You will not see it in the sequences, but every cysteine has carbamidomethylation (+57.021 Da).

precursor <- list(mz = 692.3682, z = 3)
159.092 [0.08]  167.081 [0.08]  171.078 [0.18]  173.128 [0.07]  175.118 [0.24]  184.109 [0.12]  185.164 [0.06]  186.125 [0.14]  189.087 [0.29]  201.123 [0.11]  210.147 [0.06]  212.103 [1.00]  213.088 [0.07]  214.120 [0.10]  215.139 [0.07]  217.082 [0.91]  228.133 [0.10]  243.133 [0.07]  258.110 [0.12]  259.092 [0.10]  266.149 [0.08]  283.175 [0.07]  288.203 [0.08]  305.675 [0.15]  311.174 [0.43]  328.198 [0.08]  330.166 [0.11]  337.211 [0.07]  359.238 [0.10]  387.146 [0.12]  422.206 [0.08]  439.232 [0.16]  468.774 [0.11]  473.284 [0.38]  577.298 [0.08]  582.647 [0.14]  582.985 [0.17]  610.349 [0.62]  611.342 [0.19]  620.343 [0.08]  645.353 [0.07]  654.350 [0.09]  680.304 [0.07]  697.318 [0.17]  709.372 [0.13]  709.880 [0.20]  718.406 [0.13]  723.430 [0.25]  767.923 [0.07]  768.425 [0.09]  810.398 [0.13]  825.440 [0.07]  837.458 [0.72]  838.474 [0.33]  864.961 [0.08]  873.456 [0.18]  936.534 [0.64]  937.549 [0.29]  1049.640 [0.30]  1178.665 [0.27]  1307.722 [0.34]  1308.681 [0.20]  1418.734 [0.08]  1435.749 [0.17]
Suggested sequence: TDLPNVQEEIVNIHNALR
Probability: 99%
Runners-up: -
Theoretical neutral mass: 2074.0807 Da; Mass error: +1.0 ppm; Share of listed intensity explained: 78%; Cleavages seen: 15 of 17; Source protein: Cysteine-rich secretory protein 1 (CRISP1, P54107); Protein's organism: Homo sapiens; Cleavage: one end was not made by the enzyme
Marked peaks: y1 175.118, PN-CO internal 184.109, NV-CO internal 186.125, a2 189.087, PN internal 212.103, NV internal 214.120, EI-CO internal 215.139, b2 217.082, VQ internal 228.133, EI internal 243.133, QE internal 258.110, EE internal 259.092, y2 288.203, y5++ 305.675, PNV internal 311.174, b3 330.166, y3 359.238, PNVQ internal 439.232, y8++ 468.774, y4 473.284, y15+++ 582.647, y15+++ 13C 582.985, y5 610.349, y16+++ 620.343, y11-H2O++ 645.353, y11++ 654.350, PNVQEE internal 697.318, y12-H2O++ 709.372, y12-NH3++ 709.880, y6 723.430, y13++ 767.923, y13++ 13C 768.425, y7 837.458, y15-NH3++ 864.961, y15++ 873.456, y8 936.534, y9 1049.640, y10 1178.665, y11 1307.722, y12-NH3 1418.734, y12 1435.749

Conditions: The sample comes from Homo sapiens. Sample conditions: material: whole ejaculate; clinical group: healthy normozoospermic fertile. The enzyme used for digestion was trypsin. The peptides were measured on Q Exactive HF.